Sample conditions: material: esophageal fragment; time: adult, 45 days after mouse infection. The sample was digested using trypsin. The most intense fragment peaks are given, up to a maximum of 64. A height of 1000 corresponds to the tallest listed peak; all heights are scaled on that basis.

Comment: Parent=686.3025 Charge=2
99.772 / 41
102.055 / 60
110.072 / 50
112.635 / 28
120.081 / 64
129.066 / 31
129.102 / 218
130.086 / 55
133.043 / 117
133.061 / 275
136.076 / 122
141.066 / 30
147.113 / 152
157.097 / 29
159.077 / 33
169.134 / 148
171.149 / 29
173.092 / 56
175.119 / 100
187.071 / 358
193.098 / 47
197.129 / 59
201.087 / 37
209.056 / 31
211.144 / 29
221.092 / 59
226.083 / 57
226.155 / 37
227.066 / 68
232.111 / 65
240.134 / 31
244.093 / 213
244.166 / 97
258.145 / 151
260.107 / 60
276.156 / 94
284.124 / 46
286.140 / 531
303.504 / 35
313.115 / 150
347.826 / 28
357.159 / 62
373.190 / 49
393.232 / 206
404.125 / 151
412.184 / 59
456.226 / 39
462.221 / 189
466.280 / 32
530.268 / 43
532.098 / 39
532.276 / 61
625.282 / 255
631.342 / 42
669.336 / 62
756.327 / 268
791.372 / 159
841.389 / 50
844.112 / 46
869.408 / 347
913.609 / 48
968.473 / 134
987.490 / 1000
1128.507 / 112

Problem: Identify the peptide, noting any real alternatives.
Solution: DQC(+57.02)VLMYGEEK
Match confidence: confident, 99%

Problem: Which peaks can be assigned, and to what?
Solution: 147.113: y1 +K | 276.156: y2 +E | 462.221: y4 +GE | 625.282: y5 +Y | 756.327: y6 +M | 869.408: y7 +L | 968.473: y8 +V | 1128.507: y9 +C(+57.02) | 244.093: b2 +DQ | 404.125: b3 +C(+57.02) | 129.102: y1-18 | 130.086: y1-17 | 258.145: y2-18 | 226.083: b2-18 | 227.066: b2-17 | 373.190: internal C(+57.02)VL | 102.055: E immonium | 133.043: C(cam) immonium | 136.076: Y immonium